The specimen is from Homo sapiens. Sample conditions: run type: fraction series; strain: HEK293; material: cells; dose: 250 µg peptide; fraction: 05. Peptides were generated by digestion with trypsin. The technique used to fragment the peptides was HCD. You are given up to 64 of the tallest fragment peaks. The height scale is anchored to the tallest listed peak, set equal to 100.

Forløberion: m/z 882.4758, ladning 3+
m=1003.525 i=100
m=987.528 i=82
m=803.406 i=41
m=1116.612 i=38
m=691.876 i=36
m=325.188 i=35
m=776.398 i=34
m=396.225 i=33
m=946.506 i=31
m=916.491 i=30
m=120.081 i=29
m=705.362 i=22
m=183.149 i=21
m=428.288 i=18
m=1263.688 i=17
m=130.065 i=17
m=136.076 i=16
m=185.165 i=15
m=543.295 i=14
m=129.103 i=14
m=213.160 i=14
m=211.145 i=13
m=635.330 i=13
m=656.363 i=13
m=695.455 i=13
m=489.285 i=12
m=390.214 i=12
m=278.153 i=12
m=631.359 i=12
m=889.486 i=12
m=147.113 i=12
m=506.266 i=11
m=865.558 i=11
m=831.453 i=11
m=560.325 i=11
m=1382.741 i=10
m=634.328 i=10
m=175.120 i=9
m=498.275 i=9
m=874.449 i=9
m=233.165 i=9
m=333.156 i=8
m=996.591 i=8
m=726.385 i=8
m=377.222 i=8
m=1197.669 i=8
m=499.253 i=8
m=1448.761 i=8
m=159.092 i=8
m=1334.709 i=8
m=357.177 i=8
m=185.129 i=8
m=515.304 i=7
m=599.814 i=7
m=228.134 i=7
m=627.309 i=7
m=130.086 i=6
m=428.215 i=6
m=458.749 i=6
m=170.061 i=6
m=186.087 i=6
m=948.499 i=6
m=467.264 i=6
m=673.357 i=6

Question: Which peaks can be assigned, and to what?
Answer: y1 = 147.113, y2 = 278.153, y3 = 377.222, y4 = 506.266, y5 = 634.328, y6 = 705.362, y7 = 776.398, y8 = 889.486, y9 = 946.506, y10 = 1003.525, y11 = 1116.612, y12 = 1263.688, y13 = 1334.709, y14 = 1448.761, b8 = 803.406, b9 = 916.491, b10 = 987.528, b12 = 1197.669, b14 = 1382.741, y1-H2O = 129.103, y1-NH3 = 130.086, internal PI-CO = 183.149, internal LA = 185.129, internal NA = 186.087, internal PI = 211.145, internal IN = 228.134, internal PIN = 325.188, internal NAF = 333.156, internal QEV = 357.177, internal APIN = 396.225, internal AQEV = 428.215, internal PINAF = 543.295, imm(F) = 120.081, imm(Y) = 136.076

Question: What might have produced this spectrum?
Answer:
#1 [Acetyl]-LAYVAAGDLAPINAFIGGLAAQEVMK (strong)